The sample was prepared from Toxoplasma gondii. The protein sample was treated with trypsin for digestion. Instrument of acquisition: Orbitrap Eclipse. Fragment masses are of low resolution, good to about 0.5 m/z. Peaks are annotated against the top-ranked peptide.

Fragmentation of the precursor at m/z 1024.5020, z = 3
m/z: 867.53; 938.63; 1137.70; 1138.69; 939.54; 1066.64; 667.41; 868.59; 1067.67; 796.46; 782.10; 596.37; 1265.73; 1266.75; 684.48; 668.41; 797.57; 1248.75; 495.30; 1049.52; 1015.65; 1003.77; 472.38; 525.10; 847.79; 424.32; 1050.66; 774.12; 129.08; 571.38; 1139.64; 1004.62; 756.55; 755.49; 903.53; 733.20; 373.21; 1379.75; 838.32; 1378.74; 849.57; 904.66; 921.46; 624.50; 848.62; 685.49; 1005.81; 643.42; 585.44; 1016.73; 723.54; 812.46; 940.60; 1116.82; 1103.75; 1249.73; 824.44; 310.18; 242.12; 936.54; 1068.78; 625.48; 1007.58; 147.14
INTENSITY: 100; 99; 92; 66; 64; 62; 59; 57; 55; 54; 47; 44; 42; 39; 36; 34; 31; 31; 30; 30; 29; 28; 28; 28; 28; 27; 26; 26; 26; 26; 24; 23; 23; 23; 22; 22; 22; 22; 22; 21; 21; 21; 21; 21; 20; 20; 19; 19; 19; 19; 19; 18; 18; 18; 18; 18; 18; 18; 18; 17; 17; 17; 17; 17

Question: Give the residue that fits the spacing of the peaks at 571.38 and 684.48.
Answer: Observed difference: 113.10. Matching residue: leucine or isoleucine (L/I). Residue mass: 113.08.

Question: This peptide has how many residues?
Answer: A total of 28 residues.

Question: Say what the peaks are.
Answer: y1 147.14 | y2 310.18 | y3 424.32 | y4 495.30 | y5 596.37 | y6 667.41 | y7 796.46 | y8 867.53 | y9 938.63 | y10 1066.64 | y11 1137.70 | y12 1265.73 | y13 1378.74 | b4 472.38 | b5 571.38 | b6 684.48 | b9 1015.65 | b10 1116.82 | b14(2+) 782.10 | b15(2+) 847.79 | b18(2+) 1003.77 | y8-H2O 849.57 | y10-NH3 1049.52 | b7 or y14(2+) 755.49 | y6 isotope 668.41 | b6 isotope 685.49 | y7 isotope 797.57 | y8 isotope 868.59 | y9 isotope 939.54 | b9 isotope 1016.73 | y12 isotope 1266.75 | y13 isotope 1379.75

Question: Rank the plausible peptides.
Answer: VKEDVIAM(+15.99)LTSETEMLQAQAAEATANYK - strong